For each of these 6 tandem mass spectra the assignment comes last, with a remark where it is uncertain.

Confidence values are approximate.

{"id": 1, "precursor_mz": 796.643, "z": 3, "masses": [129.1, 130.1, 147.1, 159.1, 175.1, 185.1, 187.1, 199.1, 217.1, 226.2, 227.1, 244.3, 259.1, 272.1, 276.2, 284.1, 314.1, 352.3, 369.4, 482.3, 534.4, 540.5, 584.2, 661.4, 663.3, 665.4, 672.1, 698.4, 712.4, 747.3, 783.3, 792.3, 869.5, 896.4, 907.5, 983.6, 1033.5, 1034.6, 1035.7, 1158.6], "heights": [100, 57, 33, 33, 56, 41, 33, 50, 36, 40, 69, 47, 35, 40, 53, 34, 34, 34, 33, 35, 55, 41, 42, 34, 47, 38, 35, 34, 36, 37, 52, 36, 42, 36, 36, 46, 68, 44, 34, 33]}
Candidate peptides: {"ESDDKPEIEDVGS(ph)DEEEEEK": "95%"}
Matched peaks: [(147.1, "y1"), (276.2, "y2"), (534.4, "y4"), (663.3, "y5"), (792.3, "y6"), (217.1, "b2"), (1158.6, "b10"), (129.1, "y1-H2O"), (1033.5, "y9-H3PO4"), (783.3, "b7-H2O"), (896.4, "b8-H2O"), (907.5, "y7 or y15²⁺"), (1034.6, "y9-H3PO4+i")]

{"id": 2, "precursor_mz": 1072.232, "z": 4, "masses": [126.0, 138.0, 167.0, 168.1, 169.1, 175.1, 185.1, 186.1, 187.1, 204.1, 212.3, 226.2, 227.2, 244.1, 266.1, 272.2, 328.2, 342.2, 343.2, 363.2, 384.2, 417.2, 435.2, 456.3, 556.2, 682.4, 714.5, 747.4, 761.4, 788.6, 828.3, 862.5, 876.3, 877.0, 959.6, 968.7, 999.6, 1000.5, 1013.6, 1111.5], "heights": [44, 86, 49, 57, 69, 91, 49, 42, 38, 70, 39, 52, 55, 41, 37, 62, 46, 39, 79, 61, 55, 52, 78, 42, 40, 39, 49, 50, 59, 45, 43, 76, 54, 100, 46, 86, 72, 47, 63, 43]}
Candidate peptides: not identified

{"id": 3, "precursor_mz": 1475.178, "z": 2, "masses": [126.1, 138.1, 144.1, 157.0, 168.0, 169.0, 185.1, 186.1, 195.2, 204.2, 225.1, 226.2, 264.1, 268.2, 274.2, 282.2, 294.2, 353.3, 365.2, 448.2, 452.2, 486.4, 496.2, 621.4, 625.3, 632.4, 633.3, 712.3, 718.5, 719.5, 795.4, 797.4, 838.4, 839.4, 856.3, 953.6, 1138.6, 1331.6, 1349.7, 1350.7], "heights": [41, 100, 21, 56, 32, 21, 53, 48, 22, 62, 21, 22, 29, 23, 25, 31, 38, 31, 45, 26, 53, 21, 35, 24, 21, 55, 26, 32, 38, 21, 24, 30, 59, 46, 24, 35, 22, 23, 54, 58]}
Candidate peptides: no peptide assigned

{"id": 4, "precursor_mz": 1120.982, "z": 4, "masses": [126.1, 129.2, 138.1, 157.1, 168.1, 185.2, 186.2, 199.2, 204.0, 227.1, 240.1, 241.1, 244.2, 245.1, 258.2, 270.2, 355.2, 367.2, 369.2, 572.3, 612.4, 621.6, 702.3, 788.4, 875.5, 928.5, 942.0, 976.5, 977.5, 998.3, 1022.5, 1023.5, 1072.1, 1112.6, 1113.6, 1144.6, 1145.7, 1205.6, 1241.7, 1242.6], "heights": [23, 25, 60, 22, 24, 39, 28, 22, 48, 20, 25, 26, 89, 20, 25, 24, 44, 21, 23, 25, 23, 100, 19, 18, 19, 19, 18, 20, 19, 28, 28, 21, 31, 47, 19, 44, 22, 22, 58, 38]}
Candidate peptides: unknown

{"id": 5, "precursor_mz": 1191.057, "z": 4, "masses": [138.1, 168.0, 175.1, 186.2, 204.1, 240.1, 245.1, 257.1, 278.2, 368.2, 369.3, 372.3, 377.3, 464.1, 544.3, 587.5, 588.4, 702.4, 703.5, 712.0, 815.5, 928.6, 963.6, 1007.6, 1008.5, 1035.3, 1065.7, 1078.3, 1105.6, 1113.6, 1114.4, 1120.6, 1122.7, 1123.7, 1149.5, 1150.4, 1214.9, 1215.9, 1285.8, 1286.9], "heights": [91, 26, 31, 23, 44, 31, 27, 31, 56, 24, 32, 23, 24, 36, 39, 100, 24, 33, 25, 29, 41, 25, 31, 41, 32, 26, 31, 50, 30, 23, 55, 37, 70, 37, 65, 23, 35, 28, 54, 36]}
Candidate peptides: none found

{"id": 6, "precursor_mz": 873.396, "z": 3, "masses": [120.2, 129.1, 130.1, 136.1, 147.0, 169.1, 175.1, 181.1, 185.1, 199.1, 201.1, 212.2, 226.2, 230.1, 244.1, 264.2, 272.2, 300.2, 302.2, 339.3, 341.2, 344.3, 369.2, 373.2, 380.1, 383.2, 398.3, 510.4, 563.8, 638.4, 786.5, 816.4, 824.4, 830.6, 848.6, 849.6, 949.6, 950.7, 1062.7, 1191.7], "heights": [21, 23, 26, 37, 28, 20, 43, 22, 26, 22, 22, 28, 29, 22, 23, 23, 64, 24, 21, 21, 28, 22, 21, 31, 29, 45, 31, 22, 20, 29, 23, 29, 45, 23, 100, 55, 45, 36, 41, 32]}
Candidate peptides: {"ES(ph)TFLDEGPNEQEITPLQHTPR": "65%", "EST(ph)FLDEGPNEQEITPLQHTPR": "35%"}
The peaks do not settle the modification site.
Matched peaks (first sequence): [(175.1, "y1"), (272.2, "y2"), (373.2, "y3"), (510.4, "y4"), (638.4, "y5"), (848.6, "y7"), (949.6, "y8"), (1062.7, "y9"), (1191.7, "y10"), (398.3, "b3"), (199.1, "b2-H3PO4"), (300.2, "b3-H3PO4"), (380.1, "b3-H2O"), (786.5, "b14-H3PO4²⁺"), (120.2, "F immonium"), (849.6, "y7+i")]

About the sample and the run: Sample organism: Mus musculus. Spectrometer: Orbitrap Fusion Lumos. Fragment tolerance: 0.5 m/z.